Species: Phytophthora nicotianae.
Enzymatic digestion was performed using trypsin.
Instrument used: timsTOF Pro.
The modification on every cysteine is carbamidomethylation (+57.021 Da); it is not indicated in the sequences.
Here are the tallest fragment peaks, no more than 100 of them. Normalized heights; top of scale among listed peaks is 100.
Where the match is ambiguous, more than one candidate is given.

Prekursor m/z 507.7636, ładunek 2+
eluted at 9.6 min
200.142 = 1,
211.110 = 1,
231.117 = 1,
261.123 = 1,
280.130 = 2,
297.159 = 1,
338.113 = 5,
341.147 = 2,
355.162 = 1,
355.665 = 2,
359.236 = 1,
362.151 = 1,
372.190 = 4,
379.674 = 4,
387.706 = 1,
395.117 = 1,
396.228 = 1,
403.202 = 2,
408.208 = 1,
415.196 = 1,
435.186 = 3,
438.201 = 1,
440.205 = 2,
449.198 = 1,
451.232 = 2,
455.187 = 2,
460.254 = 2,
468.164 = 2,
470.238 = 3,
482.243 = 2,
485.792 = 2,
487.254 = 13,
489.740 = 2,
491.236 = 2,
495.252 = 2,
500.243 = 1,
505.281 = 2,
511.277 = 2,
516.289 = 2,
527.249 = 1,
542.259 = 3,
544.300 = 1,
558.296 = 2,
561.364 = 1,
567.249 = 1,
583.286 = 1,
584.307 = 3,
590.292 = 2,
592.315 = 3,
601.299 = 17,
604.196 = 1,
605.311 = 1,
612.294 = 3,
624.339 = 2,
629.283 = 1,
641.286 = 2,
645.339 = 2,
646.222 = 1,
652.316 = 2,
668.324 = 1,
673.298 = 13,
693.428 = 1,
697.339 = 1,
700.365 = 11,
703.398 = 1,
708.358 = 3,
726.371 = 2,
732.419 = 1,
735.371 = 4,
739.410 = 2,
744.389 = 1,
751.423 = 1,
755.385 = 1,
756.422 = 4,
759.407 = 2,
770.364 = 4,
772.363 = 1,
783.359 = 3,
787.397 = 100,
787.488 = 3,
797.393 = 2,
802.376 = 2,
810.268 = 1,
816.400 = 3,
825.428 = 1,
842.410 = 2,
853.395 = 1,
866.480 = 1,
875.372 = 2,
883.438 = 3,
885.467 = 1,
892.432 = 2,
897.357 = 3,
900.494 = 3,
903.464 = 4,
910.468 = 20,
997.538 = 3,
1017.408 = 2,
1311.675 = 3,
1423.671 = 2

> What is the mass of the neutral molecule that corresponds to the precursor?
1013.513 Da, from (m/z − 1.00728) × 2.

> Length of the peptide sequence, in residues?
Number of residues: 9.

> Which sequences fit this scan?
NLSVNPENK (prob. 0.99)

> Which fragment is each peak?
a2+ at 200.142; b2-NH3+ at 211.110; b3-H2O+ at 297.159; internal-NPE at 341.147; y3-H2O+ at 372.190; b4-H2O+ at 396.228; y4+ at 487.254; y5-H2O+ at 583.286; y5+ at 601.299; y6+ at 700.365; y7-NH3+ at 770.364; y7+ at 787.397; y8+ at 900.494

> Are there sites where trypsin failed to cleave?
None present.

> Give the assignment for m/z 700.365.
The peak at m/z 700.365 comes from y6+, that is, the last 6 residues (VNPENK), charge 1+.

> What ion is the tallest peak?
Ion: y7+. m/z: 787.397. Corresponds to the last 7 residues (SVNPENK), charge 1+.